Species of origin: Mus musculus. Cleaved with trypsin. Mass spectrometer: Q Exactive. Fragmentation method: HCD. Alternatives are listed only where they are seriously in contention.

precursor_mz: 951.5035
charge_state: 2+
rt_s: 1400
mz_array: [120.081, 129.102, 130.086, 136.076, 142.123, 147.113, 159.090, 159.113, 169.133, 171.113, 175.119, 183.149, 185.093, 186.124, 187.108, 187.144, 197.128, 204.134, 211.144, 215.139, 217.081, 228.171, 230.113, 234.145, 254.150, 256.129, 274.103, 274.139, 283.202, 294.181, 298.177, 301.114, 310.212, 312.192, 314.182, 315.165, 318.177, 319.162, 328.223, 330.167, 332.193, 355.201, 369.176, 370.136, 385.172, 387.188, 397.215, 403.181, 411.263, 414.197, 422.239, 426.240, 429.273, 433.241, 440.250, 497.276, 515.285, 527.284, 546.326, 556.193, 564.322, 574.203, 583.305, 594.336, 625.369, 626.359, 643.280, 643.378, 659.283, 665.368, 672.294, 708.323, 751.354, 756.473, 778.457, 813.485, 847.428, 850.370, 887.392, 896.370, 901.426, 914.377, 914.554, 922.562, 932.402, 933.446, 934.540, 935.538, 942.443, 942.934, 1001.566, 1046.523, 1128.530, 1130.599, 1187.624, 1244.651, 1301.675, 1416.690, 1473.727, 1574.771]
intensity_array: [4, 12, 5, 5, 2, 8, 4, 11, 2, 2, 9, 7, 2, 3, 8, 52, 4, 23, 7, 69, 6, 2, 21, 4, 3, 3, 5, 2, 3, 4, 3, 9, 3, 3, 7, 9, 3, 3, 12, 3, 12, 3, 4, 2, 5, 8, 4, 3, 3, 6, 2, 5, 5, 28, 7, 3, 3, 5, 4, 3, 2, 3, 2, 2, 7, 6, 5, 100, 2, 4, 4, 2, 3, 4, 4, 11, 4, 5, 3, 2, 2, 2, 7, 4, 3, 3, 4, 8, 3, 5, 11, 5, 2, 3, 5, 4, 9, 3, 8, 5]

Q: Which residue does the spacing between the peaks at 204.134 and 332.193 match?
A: For a gap of 128.059, the match is glutamine (Q), with residue mass 128.059.

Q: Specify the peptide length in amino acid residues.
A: 20 residues.

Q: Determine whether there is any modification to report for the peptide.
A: No reportable modification.

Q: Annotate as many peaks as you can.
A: 147.11 y1+; 204.13 y2+; 332.19 y3+; 433.24 y4+; 546.33 y5+; 643.38 y6+; 813.49 y8+; 1001.57 y10+; 1130.60 y11+; 1187.62 y12+; 1244.65 y13+; 1301.68 y14+; 1416.69 y15+; 1473.73 y16+; 1574.77 y17+; 215.14 b2+; 328.22 b3+; 429.27 b4+; 901.43 b10+; 129.10 y1-H2O+; 130.09 y1-NH3+; 186.12 y2-H2O+; 187.11 y2-NH3+; 314.18 y3-H2O+; 315.17 y3-NH3+; 625.37 y6-H2O+; 626.36 y6-NH3+; 197.13 b2-H2O+; 310.21 b3-H2O+; 411.26 b4-H2O+; 583.31 b6-H2O+; 187.14 a2+; 171.11 GL internal; 183.15 LP-CO internal; 211.14 LP internal; 217.08 ES internal; 230.11 TQ internal; 274.10 TGD internal; 294.18 PLT-H2O internal; 301.11 GGGE internal; 312.19 PLT internal; 387.19 LTGD internal; 440.25 PLTQ internal; 497.28 PLTQG internal

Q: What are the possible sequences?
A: TLLTGDGGGESTGLPLTQGK
Confidence in the match: 90%

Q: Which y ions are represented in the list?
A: y1, y2, y3, y4, y5, y6, y8, y10, y11, y12, y13, y14, y15, y16 and y17.

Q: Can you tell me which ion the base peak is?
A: That's y6+ at m/z 643.378, in other words the last 6 residues (PLTQGK), charge 1+.